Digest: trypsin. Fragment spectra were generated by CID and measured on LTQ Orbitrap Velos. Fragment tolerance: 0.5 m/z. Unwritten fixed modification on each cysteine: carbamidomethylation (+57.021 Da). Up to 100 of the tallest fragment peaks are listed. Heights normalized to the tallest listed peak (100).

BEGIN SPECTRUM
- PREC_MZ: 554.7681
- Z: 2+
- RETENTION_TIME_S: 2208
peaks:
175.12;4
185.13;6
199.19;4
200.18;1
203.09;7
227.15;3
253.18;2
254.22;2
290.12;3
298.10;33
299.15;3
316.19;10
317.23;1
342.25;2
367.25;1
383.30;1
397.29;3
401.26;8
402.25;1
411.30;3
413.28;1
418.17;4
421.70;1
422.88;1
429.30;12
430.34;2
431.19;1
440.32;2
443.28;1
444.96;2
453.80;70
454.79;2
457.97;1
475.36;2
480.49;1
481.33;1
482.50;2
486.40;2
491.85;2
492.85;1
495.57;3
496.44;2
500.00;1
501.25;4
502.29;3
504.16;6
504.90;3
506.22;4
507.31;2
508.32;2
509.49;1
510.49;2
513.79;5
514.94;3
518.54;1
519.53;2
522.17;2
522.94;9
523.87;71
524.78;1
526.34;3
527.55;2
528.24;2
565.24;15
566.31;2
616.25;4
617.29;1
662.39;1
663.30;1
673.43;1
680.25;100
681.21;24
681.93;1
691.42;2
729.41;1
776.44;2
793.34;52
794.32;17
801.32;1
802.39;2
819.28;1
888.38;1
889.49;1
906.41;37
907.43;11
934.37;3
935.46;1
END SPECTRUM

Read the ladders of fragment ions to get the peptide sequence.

The precursor m/z of 554.7681 at charge 2+ translates to a neutral mass of 1107.522 Da.

y series, reading in from the C-terminus, initial value water plus a proton (19.018):
y2 290.12: +271.10 = a gap (could be D + R, in either order)
y3 418.17: +128.05 = K/Q
y4 565.24: +147.07 = possibly F, or M(+15.99)
y5 680.25: +115.01 = D
y6 793.34: +113.09 = L/I
y7 906.41: +113.07 = L/I
Taking the last y ion from MH+ leaves 202.12 = a gap (could be A + M, or D + S, or T + T, in either order)

b series read N-terminus first; origin at a proton (1.007):
b2 203.09: +202.08 = a gap (could be A + M, or D + S, or T + T, in either order)
b3 316.19: +113.10 = L/I
b4 429.30: +113.11 = L/I
b(n) 934.37: +505.07 = residues not identified by this step
Step from the last b ion to MH+ less water: 156.15 = R

Joining the ladders at b 934.37 and y 290.12: 114.95 = D

What the steps support is <gap 202.08>LLD<gap 147.07>(K/Q)DR; they leave the rest open. Any L could be I.

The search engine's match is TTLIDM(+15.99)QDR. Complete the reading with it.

Gap 202.08 -> TT (202.095)
Gap 147.07 -> M(+15.99) (147.035)
The whole peptide comes to 1107.523 Da, against 1107.522 measured.

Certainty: confident
Interpreted peaks: {"290.12": "y2", "418.17": "y3", "565.24": "y4", "680.25": "y5", "793.34": "y6", "397.29": "y6++", "906.41": "y7", "453.80": "y7++", "203.09": "b2", "316.19": "b3", "429.30": "b4", "934.37": "b8", "185.13": "b2-H2O", "298.10": "b3-H2O", "411.30": "b4-H2O", "526.34": "b5-H2O", "802.39": "b7-NH3", "401.26": "a4 or y3-NH3", "430.34": "b4 M+1", "566.31": "y4 M+1", "681.21": "y5 M+1", "794.32": "y6 M+1", "907.43": "y7 M+1", "935.46": "b8 M+1"}